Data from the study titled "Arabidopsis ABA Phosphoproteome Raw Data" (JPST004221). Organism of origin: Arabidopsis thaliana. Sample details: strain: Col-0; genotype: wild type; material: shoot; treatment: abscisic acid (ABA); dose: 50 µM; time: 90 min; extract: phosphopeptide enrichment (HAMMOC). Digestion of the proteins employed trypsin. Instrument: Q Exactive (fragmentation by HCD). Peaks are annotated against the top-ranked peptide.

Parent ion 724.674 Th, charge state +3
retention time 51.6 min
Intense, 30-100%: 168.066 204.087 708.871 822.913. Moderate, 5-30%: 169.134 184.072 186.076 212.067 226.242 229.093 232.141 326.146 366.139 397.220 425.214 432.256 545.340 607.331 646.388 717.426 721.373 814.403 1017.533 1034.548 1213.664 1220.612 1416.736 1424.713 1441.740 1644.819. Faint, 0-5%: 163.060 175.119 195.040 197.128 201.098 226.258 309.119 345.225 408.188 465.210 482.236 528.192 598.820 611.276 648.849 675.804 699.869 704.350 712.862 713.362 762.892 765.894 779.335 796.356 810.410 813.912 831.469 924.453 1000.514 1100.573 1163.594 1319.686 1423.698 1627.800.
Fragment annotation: 175.12 is y1; 232.14 is y2; 345.23 is y3; 432.26 is y4; 545.34 is y5; 646.39 is y6; 717.43 is y7; 831.47 is y8; 1017.53 is y10; 1213.66 is y12; 607.33 is y12(2+); 229.09 is b2; 326.15 is b3; 425.21 is b4; 482.24 is b5; 611.28 is b6; 796.36 is b8; 1000.51 is y10-17; 598.82 is y12-17(2+); 212.07 is b2-17; 309.12 is b3-17; 408.19 is b4-17; 465.21 is b5-17; 779.34 is b8-17; 201.10 is a2; 397.22 is a4; 168.07 is HexNAc-2H2O oxonium; 186.08 is HexNAc-H2O oxonium; 204.09 is HexNAc oxonium; 366.14 is HexHexNAc oxonium; 528.19 is Hex2HexNAc oxonium; 721.37 is Y0(2+); 822.91 is Y1(2+); 924.45 is Y2(2+); 1441.74 is Y0; 1644.82 is Y1; 169.13 is int PV-28; 197.13 is int PV
Match: NNPVGEN(HexNAc2Hex2)ATLSLGR [90%]
PTMs: an N-glycan of composition HexNAc2Hex2 on N7; Chemical formula: C87H146N22O42; Theoretical neutral mass: 2170.9965 Da; Share of listed intensity explained: 72%; Precursor neutral mass: 2171.000 Da; Order taken from the database: none